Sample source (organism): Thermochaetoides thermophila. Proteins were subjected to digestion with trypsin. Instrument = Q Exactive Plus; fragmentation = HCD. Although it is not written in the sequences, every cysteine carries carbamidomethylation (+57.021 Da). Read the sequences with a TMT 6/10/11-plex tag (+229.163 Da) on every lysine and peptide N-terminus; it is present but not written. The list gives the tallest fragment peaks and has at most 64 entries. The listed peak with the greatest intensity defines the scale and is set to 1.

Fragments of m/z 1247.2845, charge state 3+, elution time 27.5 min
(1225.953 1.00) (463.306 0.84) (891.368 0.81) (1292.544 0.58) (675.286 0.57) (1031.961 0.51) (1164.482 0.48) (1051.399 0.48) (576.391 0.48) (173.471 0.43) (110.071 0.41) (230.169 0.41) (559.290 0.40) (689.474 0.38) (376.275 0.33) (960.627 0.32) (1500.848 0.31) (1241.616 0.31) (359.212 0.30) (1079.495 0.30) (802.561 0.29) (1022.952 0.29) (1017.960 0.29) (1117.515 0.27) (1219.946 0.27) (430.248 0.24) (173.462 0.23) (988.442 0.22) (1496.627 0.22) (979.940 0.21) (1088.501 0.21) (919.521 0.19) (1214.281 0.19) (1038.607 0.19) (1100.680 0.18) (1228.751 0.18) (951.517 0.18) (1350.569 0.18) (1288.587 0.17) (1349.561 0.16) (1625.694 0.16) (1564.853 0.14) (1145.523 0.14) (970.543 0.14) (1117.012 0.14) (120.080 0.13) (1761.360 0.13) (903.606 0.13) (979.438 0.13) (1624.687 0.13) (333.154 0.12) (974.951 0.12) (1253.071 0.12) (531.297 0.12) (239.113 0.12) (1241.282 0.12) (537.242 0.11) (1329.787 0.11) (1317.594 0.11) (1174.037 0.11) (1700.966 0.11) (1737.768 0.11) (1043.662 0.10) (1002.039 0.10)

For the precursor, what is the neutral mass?
3738.832 Da. Working: subtract the proton mass 1.00728 from the m/z, then multiply by 3.

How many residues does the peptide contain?
It has 32 residues.

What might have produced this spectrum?
  EAEGCDCLQGFQITHSLGGGTGAGM(+15.99)GTLLISK (0.99)

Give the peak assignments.
ion	m/z
immonium H	110.071
immonium F	120.080
tag ion	230.169
TH internal	239.113
QGF internal	333.154
b1	359.212
y1	376.275
b2	430.248
y2	463.306
a3	531.297
b3	559.290
y3	576.391
y4	689.474
y5	802.561
b6	891.368
y6	903.606
y18-CH4SO²⁺	919.521
y18²⁺	951.517
y7	960.627
b15-H2O²⁺	979.438
b15-H2O²⁺+i	979.940
b15²⁺	988.442
y19²⁺	1002.039
b16-H2O²⁺	1022.952
b16²⁺	1031.961
y8-CH4SO	1043.662
b7	1051.399
b17-H2O²⁺	1079.495
b17²⁺	1088.501
y9-CH4SO	1100.680
b18²⁺	1117.012
b18²⁺+i	1117.515
b19²⁺	1145.523
b8	1164.482
b20²⁺	1174.037
precursor-CH4SO³⁺	1225.953
precursor-H2O³⁺	1241.282
precursor-NH3³⁺	1241.616
b22²⁺	1253.071
b23²⁺	1288.587
b9	1292.544
y12-CH4SO	1329.787
b10	1349.561
b10+i	1350.569
b11	1496.627
y15-CH4SO	1500.848
y15	1564.853
b12	1624.687
b12+i	1625.694
y17-CH4SO	1700.966
b13	1737.768